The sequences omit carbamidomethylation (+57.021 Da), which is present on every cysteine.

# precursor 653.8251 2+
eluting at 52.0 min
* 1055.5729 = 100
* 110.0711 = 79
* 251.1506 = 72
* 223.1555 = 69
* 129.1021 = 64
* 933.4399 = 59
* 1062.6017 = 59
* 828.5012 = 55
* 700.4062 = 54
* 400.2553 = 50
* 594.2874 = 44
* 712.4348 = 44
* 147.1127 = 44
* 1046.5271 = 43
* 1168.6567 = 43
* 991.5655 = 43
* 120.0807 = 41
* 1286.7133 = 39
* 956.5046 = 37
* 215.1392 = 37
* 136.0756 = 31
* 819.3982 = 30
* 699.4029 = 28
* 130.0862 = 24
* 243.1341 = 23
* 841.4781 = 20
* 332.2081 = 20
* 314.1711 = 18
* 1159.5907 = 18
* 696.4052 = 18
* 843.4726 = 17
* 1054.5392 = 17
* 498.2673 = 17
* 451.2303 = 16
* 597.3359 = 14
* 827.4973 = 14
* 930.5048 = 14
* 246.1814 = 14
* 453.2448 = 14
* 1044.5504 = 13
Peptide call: FDNSFVVHDVK (confident)
PTMs: none
Chemical formula: C60H87N15O18
Calculated monoisotopic mass: 1305.6354 Da
Error: +0.2 ppm
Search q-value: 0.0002
Specificity: one end was not made by the enzyme
Fragment ions:
* 1055.5729 = 100 n/a
* 110.0711 = 79 H immonium
* 251.1506 = 72 n/a
* 223.1555 = 69 n/a
* 129.1021 = 64 y1-H2O
* 933.4399 = 59 n/a
* 1062.6017 = 59 n/a
* 828.5012 = 55 n/a
* 700.4062 = 54 n/a
* 400.2553 = 50 n/a
* 594.2874 = 44 n/a
* 712.4348 = 44 n/a
* 147.1127 = 44 y1
* 1046.5271 = 43 n/a
* 1168.6567 = 43 n/a
* 991.5655 = 43 n/a
* 120.0807 = 41 F immonium
* 1286.7133 = 39 n/a
* 956.5046 = 37 n/a
* 215.1392 = 37 n/a
* 136.0756 = 31 n/a
* 819.3982 = 30 n/a
* 699.4029 = 28 n/a
* 130.0862 = 24 y1-NH3
* 243.1341 = 23 n/a
* 841.4781 = 20 n/a
* 332.2081 = 20 n/a
* 314.1711 = 18 n/a
* 1159.5907 = 18 n/a
* 696.4052 = 18 y6
* 843.4726 = 17 y7
* 1054.5392 = 17 n/a
* 498.2673 = 17 y4
* 451.2303 = 16 internal VVHD
* 597.3359 = 14 y5
* 827.4973 = 14 n/a
* 930.5048 = 14 y8
* 246.1814 = 14 y2
* 453.2448 = 14 n/a
* 1044.5504 = 13 y9

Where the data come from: Protease used: trypsin. Instrument | Orbitrap Exploris 480.